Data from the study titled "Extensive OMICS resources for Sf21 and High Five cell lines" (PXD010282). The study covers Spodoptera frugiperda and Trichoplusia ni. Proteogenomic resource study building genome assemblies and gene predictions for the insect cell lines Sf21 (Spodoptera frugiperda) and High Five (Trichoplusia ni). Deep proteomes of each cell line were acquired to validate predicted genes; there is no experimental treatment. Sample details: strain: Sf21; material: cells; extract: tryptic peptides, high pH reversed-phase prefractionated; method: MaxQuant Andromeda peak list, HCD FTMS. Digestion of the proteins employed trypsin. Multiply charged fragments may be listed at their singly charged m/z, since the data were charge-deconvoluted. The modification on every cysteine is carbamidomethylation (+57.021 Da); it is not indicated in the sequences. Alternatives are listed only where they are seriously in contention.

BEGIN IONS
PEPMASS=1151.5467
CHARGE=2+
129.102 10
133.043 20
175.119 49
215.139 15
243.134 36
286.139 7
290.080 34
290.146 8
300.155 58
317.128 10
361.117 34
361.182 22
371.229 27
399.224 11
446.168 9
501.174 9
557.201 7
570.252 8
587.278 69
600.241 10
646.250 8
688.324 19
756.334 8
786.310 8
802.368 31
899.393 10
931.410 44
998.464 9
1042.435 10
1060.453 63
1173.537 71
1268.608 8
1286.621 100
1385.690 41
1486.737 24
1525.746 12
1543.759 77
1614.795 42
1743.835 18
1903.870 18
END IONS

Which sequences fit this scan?
IEGVCEAGTVLLEENTPEADR - confident

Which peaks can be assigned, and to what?
Imm-C(cam) at 133.043; y1 at 175.119; a2 at 215.139; b2 at 243.134; EGV internal at 286.139; CE internal at 290.080; y2 at 290.146; b3 at 300.155; GVC internal at 317.128; CEA internal at 361.117; y3 at 361.182; a4 at 371.229; b4 at 399.224; EGVC internal at 446.168; y5-NH3 at 570.252; y5 at 587.278; y6 at 688.324; y7 at 802.368; b9-H2O at 899.393; y8 at 931.410; b10-H2O at 998.464; y9-H2O at 1042.435; y9 at 1060.453; y10 at 1173.537; y11-H2O at 1268.608; y11 at 1286.621; y12 at 1385.690; y13 at 1486.737; y14-H2O at 1525.746; y14 at 1543.759; y16 at 1743.835; y17 at 1903.870

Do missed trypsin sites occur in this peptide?
Zero missed sites.

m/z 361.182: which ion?
The ion observed at m/z 361.182 is y3. It represents the last 3 residues (ADR), charge 1+.

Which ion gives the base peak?
mz=1286.621; ion=y11; description=the last 11 residues (LLEENTPEADR), charge 1+